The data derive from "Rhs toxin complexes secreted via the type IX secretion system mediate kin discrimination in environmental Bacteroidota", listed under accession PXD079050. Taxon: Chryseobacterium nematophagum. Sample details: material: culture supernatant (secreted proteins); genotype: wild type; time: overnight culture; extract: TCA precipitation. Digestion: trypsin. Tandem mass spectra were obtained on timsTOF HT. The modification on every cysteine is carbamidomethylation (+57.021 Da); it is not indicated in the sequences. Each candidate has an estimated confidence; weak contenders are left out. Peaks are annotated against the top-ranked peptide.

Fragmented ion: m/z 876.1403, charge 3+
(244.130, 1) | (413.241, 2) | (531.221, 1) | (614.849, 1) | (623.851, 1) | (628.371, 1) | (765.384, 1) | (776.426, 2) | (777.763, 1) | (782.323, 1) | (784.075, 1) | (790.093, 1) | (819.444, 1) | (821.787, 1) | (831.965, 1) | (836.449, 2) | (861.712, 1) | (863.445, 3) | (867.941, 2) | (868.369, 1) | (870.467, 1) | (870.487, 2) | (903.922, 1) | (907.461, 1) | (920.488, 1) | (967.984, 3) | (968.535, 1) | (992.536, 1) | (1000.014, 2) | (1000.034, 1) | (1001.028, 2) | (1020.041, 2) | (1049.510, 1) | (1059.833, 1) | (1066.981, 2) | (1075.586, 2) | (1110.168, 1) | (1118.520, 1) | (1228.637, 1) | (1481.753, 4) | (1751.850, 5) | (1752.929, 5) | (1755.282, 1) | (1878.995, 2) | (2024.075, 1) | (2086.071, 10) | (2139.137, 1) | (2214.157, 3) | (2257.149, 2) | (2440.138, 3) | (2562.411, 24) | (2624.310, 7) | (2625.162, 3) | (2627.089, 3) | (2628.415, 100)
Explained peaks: b4+ (413.241), b12-H2O++ (614.849), b12++ (623.851), b6+ (628.371), y21+++ (776.426), y8+ (863.445), parent-NH3+++ (870.467), y18++ (1000.034), y22++ (1228.637), y13+ (1481.753), b17+ (1878.995), y19+ (2086.071), y20+ (2214.157)
Potential peptides:
1. LGELKSGAYLLTLEM[Oxidation]KDGTTQTIK (prob. 90%)
PTMs: oxidation on M15
Chemical formula: C115H196N28O39S
Theoretical neutral mass: 2625.3935 Da
Share of listed intensity explained: 15%
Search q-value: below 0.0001
Organism: Chryseobacterium nematophagum
Neutral mass: 2625.399 Da
Order taken from the database: L1-G2, G7-L11, L13-K16, G18-K24